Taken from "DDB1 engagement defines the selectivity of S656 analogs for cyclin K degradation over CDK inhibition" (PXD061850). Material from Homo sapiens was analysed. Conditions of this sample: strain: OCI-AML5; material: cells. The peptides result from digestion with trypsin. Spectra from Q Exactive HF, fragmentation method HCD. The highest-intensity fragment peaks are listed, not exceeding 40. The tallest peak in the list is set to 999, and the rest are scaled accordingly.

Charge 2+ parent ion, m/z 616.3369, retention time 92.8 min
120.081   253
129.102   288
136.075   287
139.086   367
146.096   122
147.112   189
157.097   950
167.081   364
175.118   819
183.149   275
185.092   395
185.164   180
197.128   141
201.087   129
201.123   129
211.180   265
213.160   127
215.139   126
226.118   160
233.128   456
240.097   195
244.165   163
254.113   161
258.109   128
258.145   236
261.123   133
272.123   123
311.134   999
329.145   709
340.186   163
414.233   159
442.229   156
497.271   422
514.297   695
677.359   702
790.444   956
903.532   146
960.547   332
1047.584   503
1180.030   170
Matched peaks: 175.118 (y_1), 514.297 (y_4), 677.359 (y_5), 790.444 (y_6), 903.532 (y_7), 960.547 (y_8), 1047.584 (y_9), 185.092 (b_2), 272.123 (b_3), 329.145 (b_4), 442.229 (b_5), 497.271 (y_4-NH3), 167.081 (b_2-H2O), 254.113 (b_3-H2O), 311.134 (b_4-H2O), 157.097 (a_2), 414.233 (a_5), 233.128 (int(YP-CO)), 258.145 (int(SGL)), 261.123 (int(YP)), 340.186 (int(PLE)), 136.075 (Imm-Y)
Candidate: [+26.0157]-ASSGLLYPLER (strong)
Calculated monoisotopic mass: 1230.6608 Da
Bonds covered: 7 of 10
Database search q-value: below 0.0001
Source protein: FACT complex subunit SSRP1 (SSRP1, Q08945)
Position in protein: 347-357